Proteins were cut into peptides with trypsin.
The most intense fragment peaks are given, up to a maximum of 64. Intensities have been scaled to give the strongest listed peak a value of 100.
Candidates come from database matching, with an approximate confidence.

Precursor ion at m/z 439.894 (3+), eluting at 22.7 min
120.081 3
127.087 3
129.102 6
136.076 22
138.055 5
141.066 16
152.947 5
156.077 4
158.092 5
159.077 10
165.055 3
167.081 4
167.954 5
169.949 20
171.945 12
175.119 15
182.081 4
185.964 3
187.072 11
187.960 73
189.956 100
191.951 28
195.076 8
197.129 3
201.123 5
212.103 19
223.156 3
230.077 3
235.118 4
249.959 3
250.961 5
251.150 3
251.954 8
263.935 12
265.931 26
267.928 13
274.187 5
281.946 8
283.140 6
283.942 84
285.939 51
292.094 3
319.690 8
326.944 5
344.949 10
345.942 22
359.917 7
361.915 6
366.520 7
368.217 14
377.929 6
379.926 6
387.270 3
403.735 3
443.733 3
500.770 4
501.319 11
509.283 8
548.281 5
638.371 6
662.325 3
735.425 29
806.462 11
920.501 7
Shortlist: {"ADNPNAPHNIVR": "99%"}
Mods: none
Chemical formula: C55H88N20O18
Calculated mass: 1316.6585 Da
Intensity explained: 19%
Backbone bonds with an ion: 10 of 11
Source protein: Dynein (PTSG_10104, F2UPH9)
Residues: 87-98
Species: Salpingoeca rosetta
Observed mass: 1316.660 Da
Peak labels: 175.119 y1 | 274.187 y2 | 387.270 y3 | 501.319 y4 | 638.371 y5 | 319.690 y5 2+ | 735.425 y6 | 368.217 y6 2+ | 806.462 y7 | 403.735 y7 2+ | 920.501 y8 | 509.283 y9 2+ | 187.072 b2 | 158.092 y1-NH3 | 500.770 y9-NH3 2+ | 159.077 a2